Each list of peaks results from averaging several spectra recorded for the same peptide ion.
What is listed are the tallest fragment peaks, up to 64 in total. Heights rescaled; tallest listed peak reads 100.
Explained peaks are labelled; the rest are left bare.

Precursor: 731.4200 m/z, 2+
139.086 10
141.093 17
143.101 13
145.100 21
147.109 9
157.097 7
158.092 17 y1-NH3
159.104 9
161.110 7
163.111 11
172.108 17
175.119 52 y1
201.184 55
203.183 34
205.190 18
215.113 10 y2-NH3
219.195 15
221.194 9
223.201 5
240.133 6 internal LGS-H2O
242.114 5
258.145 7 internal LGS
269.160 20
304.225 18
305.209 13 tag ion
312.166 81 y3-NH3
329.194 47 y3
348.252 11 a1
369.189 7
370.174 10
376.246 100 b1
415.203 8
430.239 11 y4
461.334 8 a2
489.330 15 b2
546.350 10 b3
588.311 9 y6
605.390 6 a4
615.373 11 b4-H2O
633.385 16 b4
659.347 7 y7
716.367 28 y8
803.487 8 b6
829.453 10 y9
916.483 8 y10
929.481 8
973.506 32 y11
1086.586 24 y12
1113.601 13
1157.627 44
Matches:
1. [iTRAQ8plex]-ALGSIGAGTTPGR (confidence 99%)
Modified residues: an iTRAQ 8-plex tag on the N-terminus; Matched intensity: 58%; Backbone bonds with an ion: 10 of 12; Protein: Large ribosomal subunit protein uL3c (RPL3A, Q9SKX4); Location: 197-209; Order taken from the database: G8-T9, P11-G12

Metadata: Biological source: Arabidopsis thaliana. How were the ions fragmented? By HCD.